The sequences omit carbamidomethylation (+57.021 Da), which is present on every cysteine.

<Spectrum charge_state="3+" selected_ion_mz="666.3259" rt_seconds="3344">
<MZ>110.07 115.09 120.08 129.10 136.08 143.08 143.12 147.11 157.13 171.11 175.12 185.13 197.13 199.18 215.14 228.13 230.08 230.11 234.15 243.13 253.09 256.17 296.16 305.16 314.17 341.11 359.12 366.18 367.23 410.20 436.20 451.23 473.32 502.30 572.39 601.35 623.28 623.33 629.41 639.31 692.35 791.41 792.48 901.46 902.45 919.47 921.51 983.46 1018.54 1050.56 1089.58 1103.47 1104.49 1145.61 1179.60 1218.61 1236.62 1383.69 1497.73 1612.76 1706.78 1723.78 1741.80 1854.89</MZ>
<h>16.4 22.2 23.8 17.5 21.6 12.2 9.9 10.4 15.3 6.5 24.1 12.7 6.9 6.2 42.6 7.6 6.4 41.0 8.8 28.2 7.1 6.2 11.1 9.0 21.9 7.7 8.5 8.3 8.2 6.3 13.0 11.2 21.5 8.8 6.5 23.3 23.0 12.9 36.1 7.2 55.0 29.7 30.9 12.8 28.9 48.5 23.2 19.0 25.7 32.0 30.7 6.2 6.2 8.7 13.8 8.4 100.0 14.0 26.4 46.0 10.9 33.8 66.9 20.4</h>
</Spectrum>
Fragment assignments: 147.11 -> y1 +K, 473.32 -> y4 +GLR, 572.39 -> y5 +V, 629.41 -> y6 +G, 921.51 -> y8 +EY, 1050.56 -> y9 +E, 1179.60 -> y10 +E, 1236.62 -> y11 +G, 1383.69 -> y12 +F, 692.35 -> y12²⁺, 1497.73 -> y13 +N, 1612.76 -> y14 +D, 1741.80 -> y15 +E, 1854.89 -> y16 +I, 143.08 -> b2 +AA, 256.17 -> b3 +I, 129.10 -> y1-H2O, 1218.61 -> y11-H2O, 1723.78 -> y15-H2O, 115.09 -> a2, 143.12 -> internal GL-CO, 157.13 -> internal AI-CO, 171.11 -> internal GL, 185.13 -> internal AI, 215.14 -> internal IE-CO, 230.08 -> internal DN, 243.13 -> internal IE, 296.16 -> internal AIE-H2O, 314.17 -> internal AIE, 341.11 -> internal EDN-H2O, 359.12 -> internal EDN, 120.08 -> imm(F), 136.08 -> imm(Y)
Shortlist:
- AAIEDNFGEEEYGVGLRK	99%
Mods: none; Calculated mass: 1995.9538 Da; Precursor error: +1.0 ppm; Share of listed intensity explained: 61%; Backbone bonds with an ion: 13 of 17; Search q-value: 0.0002; Peptide ends: one end was not made by the enzyme; Order taken from the database: E11-Y12, G15-R17

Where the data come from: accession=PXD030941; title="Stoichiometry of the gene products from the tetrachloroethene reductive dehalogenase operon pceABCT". Protein digestion was performed with trypsin. Recorded on Orbitrap Exploris 480.